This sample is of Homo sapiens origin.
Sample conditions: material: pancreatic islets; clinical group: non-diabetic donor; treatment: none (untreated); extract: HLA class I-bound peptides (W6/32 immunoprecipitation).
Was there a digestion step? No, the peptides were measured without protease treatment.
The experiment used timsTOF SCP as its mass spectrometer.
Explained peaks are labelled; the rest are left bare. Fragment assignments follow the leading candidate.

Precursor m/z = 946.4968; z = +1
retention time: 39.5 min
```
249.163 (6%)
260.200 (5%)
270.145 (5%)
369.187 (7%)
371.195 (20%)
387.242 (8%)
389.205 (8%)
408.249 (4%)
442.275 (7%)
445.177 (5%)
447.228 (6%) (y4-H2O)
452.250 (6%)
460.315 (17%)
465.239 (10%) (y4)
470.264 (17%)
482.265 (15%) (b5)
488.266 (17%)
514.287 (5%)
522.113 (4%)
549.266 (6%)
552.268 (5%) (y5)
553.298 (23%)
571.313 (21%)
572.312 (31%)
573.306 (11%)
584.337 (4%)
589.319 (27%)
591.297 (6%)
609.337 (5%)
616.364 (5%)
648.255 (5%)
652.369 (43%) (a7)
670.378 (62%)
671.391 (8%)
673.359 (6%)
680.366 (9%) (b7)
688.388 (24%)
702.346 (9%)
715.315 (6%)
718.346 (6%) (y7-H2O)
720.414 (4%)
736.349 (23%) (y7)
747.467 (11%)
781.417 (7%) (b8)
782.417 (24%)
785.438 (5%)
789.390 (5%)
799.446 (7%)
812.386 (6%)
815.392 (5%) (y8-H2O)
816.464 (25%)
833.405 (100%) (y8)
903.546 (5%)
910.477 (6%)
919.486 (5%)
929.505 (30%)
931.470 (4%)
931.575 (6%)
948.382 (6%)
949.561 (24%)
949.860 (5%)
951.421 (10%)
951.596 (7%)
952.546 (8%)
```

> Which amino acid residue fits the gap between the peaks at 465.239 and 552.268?
The gap comes to 87.029. The residue that fits is serine (S), residue mass 87.032.

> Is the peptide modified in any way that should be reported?
No, none.

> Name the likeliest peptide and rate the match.
IPPSSPTTF
Confidence: firm, 99%